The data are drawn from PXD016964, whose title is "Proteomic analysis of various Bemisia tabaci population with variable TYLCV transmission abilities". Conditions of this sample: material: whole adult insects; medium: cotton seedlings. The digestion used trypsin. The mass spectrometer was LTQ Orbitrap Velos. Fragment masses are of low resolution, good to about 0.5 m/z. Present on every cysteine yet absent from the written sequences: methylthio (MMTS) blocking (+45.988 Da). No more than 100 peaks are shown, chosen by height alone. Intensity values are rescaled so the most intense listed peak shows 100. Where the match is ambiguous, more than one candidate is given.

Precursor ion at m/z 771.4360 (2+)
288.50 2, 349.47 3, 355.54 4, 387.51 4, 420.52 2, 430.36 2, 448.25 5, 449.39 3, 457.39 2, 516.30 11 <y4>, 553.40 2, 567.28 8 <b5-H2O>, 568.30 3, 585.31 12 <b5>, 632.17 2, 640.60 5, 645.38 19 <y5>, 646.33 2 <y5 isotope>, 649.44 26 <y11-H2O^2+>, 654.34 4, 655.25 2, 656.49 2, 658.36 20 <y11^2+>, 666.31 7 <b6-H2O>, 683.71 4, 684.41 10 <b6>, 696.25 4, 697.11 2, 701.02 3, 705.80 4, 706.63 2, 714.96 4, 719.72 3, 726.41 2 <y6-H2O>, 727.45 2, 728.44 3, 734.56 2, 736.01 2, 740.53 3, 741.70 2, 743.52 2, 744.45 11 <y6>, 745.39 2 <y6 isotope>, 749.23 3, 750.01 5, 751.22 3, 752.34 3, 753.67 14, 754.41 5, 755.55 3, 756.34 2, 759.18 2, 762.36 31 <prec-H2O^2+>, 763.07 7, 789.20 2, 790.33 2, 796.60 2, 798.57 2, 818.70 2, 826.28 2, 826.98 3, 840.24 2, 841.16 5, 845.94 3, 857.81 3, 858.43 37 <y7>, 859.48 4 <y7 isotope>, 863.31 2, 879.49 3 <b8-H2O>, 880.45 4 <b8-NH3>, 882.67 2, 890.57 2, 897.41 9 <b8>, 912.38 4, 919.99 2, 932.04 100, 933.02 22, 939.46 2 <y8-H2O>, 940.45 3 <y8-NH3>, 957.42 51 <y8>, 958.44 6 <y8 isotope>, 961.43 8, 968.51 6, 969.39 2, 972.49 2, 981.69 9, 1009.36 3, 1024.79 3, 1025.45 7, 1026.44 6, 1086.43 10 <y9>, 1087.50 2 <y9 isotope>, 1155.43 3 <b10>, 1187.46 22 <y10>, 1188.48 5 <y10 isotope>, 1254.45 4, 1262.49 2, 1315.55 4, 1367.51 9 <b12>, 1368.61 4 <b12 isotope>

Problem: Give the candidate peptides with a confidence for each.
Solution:
1) LLQTEVNVEEVIR | 0.90